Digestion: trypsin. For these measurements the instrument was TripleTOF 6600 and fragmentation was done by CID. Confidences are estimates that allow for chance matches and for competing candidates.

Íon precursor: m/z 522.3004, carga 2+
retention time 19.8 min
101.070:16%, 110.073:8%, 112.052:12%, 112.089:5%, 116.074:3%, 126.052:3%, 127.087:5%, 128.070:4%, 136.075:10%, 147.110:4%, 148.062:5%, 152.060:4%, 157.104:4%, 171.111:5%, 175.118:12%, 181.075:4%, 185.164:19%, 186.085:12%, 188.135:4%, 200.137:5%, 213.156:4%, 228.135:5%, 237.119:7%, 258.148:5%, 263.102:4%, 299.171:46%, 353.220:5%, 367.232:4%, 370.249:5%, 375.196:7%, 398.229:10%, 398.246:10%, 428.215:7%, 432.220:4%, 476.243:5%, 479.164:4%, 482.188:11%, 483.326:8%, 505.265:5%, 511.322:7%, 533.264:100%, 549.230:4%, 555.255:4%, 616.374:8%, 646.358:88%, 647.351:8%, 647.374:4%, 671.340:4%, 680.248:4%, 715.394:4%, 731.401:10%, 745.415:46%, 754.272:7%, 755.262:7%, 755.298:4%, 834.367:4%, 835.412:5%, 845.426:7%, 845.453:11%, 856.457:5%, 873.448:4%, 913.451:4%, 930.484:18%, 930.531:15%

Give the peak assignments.
175.118 y1, 375.196 y3, 476.243 y4, 533.264 y5, 646.358 y6, 745.415 y7, 930.484 y9, 171.111 b2, 299.171 b3, 511.322 b5, 856.457 y8-NH3, 483.326 a5, 185.164 internal VI-CO, 186.085 internal GQ, 200.137 internal QV-CO, 213.156 internal VI, 228.135 internal QV, 101.070 immonium Q

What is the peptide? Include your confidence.
IGQVIGTEAR 99%